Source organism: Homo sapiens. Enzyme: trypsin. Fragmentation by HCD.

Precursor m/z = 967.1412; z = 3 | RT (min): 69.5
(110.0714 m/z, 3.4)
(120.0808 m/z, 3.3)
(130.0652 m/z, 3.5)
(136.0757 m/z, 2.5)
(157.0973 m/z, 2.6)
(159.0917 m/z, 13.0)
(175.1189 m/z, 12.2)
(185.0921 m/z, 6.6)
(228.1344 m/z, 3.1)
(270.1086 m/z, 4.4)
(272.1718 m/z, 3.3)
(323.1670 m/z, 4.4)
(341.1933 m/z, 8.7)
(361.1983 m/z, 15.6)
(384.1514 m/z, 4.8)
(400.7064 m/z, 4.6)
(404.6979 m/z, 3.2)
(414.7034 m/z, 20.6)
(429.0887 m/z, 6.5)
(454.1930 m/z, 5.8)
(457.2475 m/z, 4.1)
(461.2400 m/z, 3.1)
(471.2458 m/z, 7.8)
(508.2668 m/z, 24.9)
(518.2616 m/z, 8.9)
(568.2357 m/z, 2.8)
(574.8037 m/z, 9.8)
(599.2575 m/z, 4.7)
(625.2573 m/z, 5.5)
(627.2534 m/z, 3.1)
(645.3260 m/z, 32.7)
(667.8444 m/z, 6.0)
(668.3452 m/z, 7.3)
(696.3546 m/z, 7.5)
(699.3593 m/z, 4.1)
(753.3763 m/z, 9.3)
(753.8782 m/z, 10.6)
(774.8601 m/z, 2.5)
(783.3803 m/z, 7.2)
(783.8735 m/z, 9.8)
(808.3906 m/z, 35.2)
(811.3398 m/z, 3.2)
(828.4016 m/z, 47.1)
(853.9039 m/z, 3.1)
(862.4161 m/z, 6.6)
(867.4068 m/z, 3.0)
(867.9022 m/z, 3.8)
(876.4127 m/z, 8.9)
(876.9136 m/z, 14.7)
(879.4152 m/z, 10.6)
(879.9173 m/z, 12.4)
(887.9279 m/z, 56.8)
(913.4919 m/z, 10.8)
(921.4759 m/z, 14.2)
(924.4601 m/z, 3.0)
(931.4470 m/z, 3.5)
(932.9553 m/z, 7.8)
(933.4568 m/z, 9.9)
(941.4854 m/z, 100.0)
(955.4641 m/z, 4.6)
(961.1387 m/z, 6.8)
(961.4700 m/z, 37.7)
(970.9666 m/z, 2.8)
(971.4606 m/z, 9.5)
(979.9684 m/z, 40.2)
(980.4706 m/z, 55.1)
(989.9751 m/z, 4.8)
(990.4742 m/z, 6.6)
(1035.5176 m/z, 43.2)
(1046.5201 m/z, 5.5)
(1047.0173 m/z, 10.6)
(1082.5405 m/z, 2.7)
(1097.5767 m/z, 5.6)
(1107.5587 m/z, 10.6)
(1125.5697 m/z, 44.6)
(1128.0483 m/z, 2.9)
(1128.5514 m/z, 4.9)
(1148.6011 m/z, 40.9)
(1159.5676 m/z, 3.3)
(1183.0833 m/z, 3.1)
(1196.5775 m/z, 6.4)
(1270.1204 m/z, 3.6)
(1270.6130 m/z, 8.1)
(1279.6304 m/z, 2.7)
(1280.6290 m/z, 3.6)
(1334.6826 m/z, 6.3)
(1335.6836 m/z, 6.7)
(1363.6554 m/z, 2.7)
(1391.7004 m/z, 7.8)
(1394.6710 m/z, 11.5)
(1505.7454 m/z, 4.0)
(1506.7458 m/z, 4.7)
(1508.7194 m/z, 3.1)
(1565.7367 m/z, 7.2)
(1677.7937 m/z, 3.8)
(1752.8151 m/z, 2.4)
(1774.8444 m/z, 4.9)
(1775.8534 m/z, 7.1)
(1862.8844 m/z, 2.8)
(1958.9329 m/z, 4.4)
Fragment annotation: imm. H at 110.0714; imm. F at 120.0808; imm. Y at 136.0757; a2 at 157.0973; imm. W at 159.0917; y1 at 175.1189; b2 at 185.0921; int LN at 228.1344; int PGD at 270.1086; y4^2 at 323.1670; b3 at 341.1933; y2 at 361.1983; int PGDN at 384.1514; y5^2 at 404.6979; b7^2 at 414.7034; int PSPGD at 454.1930; y6^2 at 461.2400; b8^2 at 471.2458; y3 at 508.2668; y7^2 at 518.2616; int PSPGDN at 568.2357; y8^2 at 574.8037; int PGDNGW at 627.2534; y4 at 645.3260; y9^2 at 667.8444; y9^2 13C at 668.3452; y10^2 at 696.3546; b6 at 699.3593; y11^2 at 753.3763; y11^2 13C at 753.8782; b15-NH3^2 at 774.8601; y5 at 808.3906; b7 at 828.4016; b16-H2O^2 at 867.4068; b16-NH3^2 at 867.9022; b16^2 at 876.4127; b16^2 13C at 876.9136; y14-NH3^2 at 879.4152; y14-NH3^2 13C at 879.9173; y14^2 at 887.9279; a8 at 913.4919; y6 at 921.4759; b8-NH3 at 924.4601; y15^2 at 931.4470; b17^2 at 932.9553; b17^2 13C at 933.4568; b8 at 941.4854; p-H2O^3 at 961.1387; p-NH3^3 at 961.4700; y16-H2O^2 at 970.9666; y16-NH3^2 at 971.4606; y16^2 at 979.9684; y16^2 13C at 980.4706; b18^2 at 989.9751; b18^2 13C at 990.4742; y7 at 1035.5176; b19^2 at 1046.5201; b19^2 13C at 1047.0173; a10 at 1097.5767; b10-H2O at 1107.5587; b10 at 1125.5697; b20^2 at 1128.0483; b20^2 13C at 1128.5514; y8 at 1148.6011; b21^2 at 1196.5775; b22^2 at 1270.1204; b22^2 13C at 1270.6130; y9 at 1334.6826; y9 13C at 1335.6836; y10 at 1391.7004; b13 at 1394.6710; y11 at 1505.7454; y11 13C at 1506.7458; b14 at 1508.7194; b15 at 1565.7367; y13 at 1677.7937; y14 at 1774.8444; y14 13C at 1775.8534; y16 at 1958.9329
Putative peptide: SPRPFNEIPSPGDNGWLNLYHFWR
Confidence in the match: firm
Mods: none
Elemental formula: C136H187N37O35
Monoisotopic mass: 2898.3990 Da
Precursor mass error: +0.9 ppm
Explained intensity: 92%
Bond coverage: 19 of 23
Protein match: Cholesterol side-chain cleavage enzyme, mitochondrial (CYP11A1, P05108)
Protein's organism: Homo sapiens
Precursor neutral mass: 2898.402 Da
Order not shown by the fragments: S1-P2, P4-N6, G12-D13